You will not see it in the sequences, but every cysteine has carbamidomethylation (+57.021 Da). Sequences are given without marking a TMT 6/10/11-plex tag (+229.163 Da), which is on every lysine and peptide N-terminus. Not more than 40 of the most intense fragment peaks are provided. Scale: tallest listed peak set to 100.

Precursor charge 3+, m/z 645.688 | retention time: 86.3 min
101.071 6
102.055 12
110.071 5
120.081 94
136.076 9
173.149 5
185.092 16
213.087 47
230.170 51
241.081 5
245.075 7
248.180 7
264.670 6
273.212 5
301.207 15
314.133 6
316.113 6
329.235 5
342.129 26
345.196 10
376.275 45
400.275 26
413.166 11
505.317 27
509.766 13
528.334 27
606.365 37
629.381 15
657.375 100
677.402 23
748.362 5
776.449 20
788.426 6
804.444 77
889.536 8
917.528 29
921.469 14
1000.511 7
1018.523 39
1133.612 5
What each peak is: {"376.275": "y1 +K", "505.317": "y2 +E", "606.365": "y3 +T", "677.402": "y4 +A", "921.469": "y6 +DE", "1018.523": "y7 +P", "509.766": "y7 2+", "301.207": "b1 +A", "400.275": "b2 +V", "528.334": "b3 +Q", "657.375": "b4 +E", "804.444": "b5 +F", "917.528": "b6 +I", "788.426": "y5-H2O", "1000.511": "y7-H2O", "273.212": "a1", "629.381": "a4", "776.449": "a5", "889.536": "a6", "185.092": "PD-CO internal", "213.087": "PD internal", "245.075": "DE internal", "316.113": "DEA internal", "342.129": "PDE internal", "413.166": "PDEA internal", "101.071": "immonium Q", "102.055": "immonium E", "120.081": "immonium F", "230.170": "intact tag"}
Assignment: AVQEFIPDEATEK
Reliability: high
Calculated mass: 1934.0403 Da | Backbone bonds with an ion: 11 of 12 | Protein match: Secretoglobin family 2A member 2 (F6RVI6) | Protein positions: 85-97 | Measured neutral mass: 1934.042 Da | Termini: one end was not made by the enzyme | Residues whose order the peaks leave open: D8-E9

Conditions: Species: Equus caballus. Recorded for this sample: material: saliva; mixed conditions: acute abdominal disease and healthy horses with pooled internal standard. Proteins were cut into peptides with trypsin. The measurements were made on Q Exactive Plus.